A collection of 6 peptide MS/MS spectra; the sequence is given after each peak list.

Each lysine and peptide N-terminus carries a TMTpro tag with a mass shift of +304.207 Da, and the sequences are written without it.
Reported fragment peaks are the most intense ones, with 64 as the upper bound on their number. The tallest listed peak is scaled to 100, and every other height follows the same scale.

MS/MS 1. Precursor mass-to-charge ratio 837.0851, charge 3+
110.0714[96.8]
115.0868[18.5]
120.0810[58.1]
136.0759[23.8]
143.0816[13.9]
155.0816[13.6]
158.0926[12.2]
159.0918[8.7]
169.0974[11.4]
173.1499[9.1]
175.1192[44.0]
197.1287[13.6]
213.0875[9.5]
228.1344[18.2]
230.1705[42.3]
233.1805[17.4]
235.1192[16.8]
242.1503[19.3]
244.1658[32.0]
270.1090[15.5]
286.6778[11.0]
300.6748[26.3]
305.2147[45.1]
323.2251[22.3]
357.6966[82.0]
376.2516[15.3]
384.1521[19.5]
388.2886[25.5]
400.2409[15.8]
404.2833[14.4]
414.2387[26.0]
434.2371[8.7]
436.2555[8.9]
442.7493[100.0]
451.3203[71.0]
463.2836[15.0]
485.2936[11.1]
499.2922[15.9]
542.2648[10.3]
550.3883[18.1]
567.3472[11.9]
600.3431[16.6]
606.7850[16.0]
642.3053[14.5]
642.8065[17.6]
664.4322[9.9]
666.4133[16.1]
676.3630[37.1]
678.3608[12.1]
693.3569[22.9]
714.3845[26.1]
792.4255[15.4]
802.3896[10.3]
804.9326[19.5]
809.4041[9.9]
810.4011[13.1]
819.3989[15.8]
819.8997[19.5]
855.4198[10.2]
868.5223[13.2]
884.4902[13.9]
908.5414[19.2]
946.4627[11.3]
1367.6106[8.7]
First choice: VYVIEPHSMEFAPCQVEAR - 90%
Residues the ladder does not order: I4-E5, P6-H7, S8-A12, P13-A18
Ion assignments:
imm H 110.0714
imm F 120.0810
imm Y 136.0759
y1-NH3 158.0926
y1 175.1192
cleaved tag 305.2147
b1 404.2833
b2 567.3472
b3 666.4133
y7 802.3896
y8-H2O 855.4198
b5 908.5414
y12 1367.6106

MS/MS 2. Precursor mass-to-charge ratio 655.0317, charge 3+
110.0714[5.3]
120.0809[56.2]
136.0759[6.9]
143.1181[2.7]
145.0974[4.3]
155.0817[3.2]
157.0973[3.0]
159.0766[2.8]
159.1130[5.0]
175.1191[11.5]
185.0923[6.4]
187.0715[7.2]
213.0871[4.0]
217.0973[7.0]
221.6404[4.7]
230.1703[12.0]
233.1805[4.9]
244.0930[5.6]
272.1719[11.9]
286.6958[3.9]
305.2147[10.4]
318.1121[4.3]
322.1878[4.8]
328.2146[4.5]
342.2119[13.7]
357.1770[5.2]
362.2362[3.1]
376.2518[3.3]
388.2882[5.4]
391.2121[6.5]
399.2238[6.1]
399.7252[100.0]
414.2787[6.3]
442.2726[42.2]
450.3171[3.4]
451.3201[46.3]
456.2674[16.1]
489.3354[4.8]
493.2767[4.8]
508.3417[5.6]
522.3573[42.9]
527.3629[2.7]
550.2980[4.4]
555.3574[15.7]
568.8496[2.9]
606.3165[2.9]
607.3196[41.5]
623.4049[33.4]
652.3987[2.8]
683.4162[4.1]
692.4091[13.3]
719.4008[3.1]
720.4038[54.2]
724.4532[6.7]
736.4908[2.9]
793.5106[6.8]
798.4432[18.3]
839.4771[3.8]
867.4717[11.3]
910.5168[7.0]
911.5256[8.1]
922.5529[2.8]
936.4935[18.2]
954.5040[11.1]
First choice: GMGGLFSVGETTAK - 99%
Residues the ladder does not order: G9-E10
Ion assignments:
imm F 120.0809
internal VG 157.0973
internal GE-CO 159.0766
internal GE 187.0715
cleaved tag 305.2147
b1 362.2362
y1 451.3201
b2 493.2767
y2 522.3573
b3 550.2980
b4 607.3196
y3 623.4049
a5 692.4091
b5 720.4038
y4 724.4532
a6 839.4771
b6 867.4717
y6 910.5168
y6 iso1 911.5256
b7-H2O 936.4935
b7 954.5040

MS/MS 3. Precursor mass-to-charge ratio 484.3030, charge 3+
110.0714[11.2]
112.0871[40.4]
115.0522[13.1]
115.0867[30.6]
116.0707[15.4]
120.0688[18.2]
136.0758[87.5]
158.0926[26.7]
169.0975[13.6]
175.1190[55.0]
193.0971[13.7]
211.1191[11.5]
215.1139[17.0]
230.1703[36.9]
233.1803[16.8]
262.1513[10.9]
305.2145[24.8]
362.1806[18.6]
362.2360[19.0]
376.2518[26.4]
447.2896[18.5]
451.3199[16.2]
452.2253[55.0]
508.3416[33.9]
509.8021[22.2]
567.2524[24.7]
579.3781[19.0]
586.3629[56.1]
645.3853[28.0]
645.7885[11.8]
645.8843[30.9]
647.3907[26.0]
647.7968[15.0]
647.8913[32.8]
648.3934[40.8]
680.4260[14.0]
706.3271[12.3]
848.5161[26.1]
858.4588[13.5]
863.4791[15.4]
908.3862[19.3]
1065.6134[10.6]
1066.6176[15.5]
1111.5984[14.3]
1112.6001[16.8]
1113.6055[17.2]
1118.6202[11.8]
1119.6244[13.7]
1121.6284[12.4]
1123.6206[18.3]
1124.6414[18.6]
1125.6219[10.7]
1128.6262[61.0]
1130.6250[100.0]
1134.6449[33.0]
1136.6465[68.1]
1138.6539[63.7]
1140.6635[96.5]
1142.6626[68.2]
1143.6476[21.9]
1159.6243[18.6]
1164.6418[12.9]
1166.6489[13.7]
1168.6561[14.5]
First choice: AARPATAGK - 90%
Residues the ladder does not order: P4-A5
Ion assignments:
imm R-NH3 112.0871
cleaved tag 305.2145
b1 376.2518
b2 447.2896
y1 451.3199
y2 508.3416
y3 579.3781
b3-NH3 586.3629
y4 680.4260
y6 848.5161

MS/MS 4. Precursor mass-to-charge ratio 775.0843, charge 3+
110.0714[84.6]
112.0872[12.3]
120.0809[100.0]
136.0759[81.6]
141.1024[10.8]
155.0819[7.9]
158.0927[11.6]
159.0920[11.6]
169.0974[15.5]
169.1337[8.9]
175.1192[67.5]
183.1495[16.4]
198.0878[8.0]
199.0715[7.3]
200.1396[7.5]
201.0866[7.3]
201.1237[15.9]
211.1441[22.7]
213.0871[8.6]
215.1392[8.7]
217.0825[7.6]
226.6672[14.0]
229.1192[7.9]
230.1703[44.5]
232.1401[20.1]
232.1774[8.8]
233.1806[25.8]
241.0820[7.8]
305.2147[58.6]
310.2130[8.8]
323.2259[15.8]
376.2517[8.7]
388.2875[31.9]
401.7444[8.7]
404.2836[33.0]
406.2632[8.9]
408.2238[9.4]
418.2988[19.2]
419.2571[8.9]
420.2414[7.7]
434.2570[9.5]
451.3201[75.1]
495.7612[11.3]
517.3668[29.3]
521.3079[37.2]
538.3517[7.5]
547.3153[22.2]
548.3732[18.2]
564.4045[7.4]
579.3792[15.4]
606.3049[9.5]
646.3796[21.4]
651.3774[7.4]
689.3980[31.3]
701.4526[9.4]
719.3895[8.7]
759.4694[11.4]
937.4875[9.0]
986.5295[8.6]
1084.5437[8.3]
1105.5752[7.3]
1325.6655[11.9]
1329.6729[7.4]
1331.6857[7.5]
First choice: CIPALDSLTPANEDQK - 90%
Residues the ladder does not order: P3-A4, L5-T9, P10-A11, N12-D14
Ion assignments:
cleaved tag 305.2147
b1 408.2238
y1 451.3201
y6-H2O^2 495.7612
b2 521.3079
y2 579.3792
b4 689.3980
y5 937.4875
b7-H2O 986.5295
y7 1105.5752

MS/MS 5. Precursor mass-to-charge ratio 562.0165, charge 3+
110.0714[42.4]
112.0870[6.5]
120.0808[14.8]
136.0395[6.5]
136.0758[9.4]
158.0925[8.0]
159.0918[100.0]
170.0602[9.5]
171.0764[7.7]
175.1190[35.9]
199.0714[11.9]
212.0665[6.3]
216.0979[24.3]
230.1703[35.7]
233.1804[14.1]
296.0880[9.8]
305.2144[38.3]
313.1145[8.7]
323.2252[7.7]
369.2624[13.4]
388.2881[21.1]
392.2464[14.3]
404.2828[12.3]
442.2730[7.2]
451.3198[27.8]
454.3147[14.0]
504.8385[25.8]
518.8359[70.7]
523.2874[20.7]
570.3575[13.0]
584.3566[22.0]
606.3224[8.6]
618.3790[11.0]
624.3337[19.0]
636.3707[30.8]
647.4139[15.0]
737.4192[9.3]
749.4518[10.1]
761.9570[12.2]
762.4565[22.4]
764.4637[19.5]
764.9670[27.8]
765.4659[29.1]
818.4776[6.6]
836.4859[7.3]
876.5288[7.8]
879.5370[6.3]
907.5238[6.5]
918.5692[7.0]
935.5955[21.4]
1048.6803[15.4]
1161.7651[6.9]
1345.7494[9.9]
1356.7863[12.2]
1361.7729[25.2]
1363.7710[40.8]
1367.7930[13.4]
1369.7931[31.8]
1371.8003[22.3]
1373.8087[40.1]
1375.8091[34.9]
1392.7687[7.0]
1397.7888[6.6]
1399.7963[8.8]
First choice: SMLLSAIGKR - 99%
Residues the ladder does not order: I7-K9
Ion assignments:
imm R-NH3 112.0870
y1-NH3 158.0925
y1 175.1190
cleaved tag 305.2144
b1 392.2464
b2 523.2874
b3 636.3707
y3-NH3 647.4139
b4 749.4518
b5-H2O 818.4776
b5 836.4859
b6 907.5238
y6-NH3 918.5692
y6 935.5955
y7 1048.6803
y8 1161.7651

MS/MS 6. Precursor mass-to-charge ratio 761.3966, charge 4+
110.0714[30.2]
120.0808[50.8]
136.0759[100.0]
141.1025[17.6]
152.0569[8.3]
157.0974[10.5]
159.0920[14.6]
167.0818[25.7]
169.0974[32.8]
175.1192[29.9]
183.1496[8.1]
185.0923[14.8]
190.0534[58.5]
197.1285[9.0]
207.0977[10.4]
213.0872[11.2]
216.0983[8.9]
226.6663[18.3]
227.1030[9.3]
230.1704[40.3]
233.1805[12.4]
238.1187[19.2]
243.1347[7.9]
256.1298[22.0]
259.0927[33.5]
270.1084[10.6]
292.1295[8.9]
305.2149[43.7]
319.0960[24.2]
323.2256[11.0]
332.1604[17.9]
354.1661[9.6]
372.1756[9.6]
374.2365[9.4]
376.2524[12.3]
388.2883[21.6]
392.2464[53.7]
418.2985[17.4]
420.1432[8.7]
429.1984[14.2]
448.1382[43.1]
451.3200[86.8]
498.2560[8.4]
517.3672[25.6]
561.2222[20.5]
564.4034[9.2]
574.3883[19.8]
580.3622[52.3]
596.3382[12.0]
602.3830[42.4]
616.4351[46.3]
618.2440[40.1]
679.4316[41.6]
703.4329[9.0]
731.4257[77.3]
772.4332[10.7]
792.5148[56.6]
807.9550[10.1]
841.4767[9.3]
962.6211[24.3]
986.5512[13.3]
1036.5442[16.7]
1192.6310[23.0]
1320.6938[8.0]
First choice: SPIEPSALEPAYYQGVYSRPVLNTS - 90%
Residues the ladder does not order: P2-I3, P5-A7, L8-Y13, G15-V16, Y17-N23, T24-S25
Ion assignments:
imm Y 136.0759
y2 207.0977
internal PSA-H2O 238.1187
internal PSA 256.1298
cleaved tag 305.2149
internal PAY 332.1604
b1 392.2464
internal PSALE 498.2560
a3 574.3883
b3 602.3830
a4 703.4329
b4 731.4257
b7 986.5512
y9 1036.5442
y11 1192.6310
y12 1320.6938

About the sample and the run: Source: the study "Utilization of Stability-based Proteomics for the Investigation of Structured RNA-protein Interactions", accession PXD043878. Derived from Homo sapiens. Conditions of this sample: strain: LNCaP; material: nuclear lysate. Cleaved with trypsin. Instrument: Orbitrap Exploris 480, HCD.